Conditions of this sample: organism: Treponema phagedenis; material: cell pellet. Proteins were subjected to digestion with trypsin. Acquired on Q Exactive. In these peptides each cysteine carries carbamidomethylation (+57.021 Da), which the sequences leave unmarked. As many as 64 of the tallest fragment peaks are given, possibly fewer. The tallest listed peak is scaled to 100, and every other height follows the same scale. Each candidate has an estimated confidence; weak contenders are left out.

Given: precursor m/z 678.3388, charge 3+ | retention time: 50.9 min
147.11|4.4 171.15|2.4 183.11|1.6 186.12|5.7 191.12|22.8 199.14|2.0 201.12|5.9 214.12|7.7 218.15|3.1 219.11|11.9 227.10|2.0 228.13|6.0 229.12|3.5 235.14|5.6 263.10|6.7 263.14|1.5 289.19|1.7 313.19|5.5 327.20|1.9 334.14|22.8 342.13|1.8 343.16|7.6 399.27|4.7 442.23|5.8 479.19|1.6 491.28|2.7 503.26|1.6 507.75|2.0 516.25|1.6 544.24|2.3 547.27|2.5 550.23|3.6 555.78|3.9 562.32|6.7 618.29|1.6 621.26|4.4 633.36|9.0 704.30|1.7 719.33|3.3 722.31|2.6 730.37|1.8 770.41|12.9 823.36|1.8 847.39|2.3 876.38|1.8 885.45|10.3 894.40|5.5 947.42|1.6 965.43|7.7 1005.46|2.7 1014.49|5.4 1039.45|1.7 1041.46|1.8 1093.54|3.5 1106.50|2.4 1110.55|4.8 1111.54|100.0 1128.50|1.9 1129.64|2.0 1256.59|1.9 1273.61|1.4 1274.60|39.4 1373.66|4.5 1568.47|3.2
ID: AFDLNVVYPEN[Deamidated]HAATTAAK - 99%
Explained intensity: 84%
Bonds covered: 14 of 18
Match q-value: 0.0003
Order not fixed by the main ion series: A1-F2, L4-V6
Peak annotations:
mz,ion
147.11,y1
171.15,int. VV-CO
186.12,int. NV-CO
191.12,a2
199.14,int. VV
201.12,y2-NH3
214.12,int. NV
218.15,y2
219.11,b2
227.10,int. PE
228.13,int. LN
229.12,int. DL
235.14,int. VY-CO
263.10,int. FD
263.14,int. VY
289.19,y3
313.19,int. NVV
327.20,int. LNV
334.14,b3
342.13,int. PEN[Deamidated]
343.16,int. DLN
442.23,int. DLNV
479.19,int. PEN[Deamidated]H
491.28,y5
507.75,y10++
544.24,b5-NH3
547.27,y11-H2O++
550.23,int. PEN[Deamidated]HA
562.32,y6
621.26,int. PEN[Deamidated]HAA
633.36,y7
770.41,y8
885.45,y9
1014.49,y10
1093.54,y11-H2O
1111.54,y11
1256.59,y12-H2O
1274.60,y12
1373.66,y13